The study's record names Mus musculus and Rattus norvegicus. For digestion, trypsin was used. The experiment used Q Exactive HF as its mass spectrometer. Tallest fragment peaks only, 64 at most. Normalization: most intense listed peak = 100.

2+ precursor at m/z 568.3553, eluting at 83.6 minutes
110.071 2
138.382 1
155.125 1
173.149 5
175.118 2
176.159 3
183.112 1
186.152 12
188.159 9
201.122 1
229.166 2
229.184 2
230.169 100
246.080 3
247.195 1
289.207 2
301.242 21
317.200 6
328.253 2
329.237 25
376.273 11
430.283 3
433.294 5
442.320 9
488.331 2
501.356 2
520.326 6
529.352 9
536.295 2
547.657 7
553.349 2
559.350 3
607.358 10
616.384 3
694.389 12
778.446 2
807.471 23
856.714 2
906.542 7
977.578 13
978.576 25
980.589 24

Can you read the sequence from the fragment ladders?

The precursor ion at m/z 568.3553 carries charge 2+, so its neutral mass is 1134.696 Da.

From a start of water plus a proton (19.018), the y ions read from the C-terminal end:
y1 376.273: +357.255 = K(+229.16)
y2 433.294: +57.021 = G
y3 520.326: +87.032 = S
y4 607.358: +87.032 = S
y5 694.389: +87.031 = S
y6 807.471: +113.082 = L/I
MH+ minus the last y ion: 328.23 = V with the terminal +229.16

From a start of one proton (1.007), the b ions read from the N-terminal end:
b1 329.237: +328.230 = V with the terminal +229.16
b2 442.320: +113.083 = L/I
b3 529.352: +87.032 = S
b4 616.384: +87.032 = S
Between the last b ion and the whole peptide (MH+ - H2O): 501.31 = a stretch of undetermined residues

The sequence assigned to this spectrum is (tmt)-VLSSSGK(tmt), and its computed mass is 1134.701 Da. The masses do not tell L from I, so that choice is not read from the ladders.

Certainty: 0.99
Peak assignments:
ion	m/z
y1	376.273
y2	433.294
y3	520.326
y4	607.358
y5	694.389
y6	807.471
b1	329.237
b2	442.320
b3	529.352
b4	616.384
a1	301.242
a3	501.356
p-H2O++	559.350
tag ion	230.169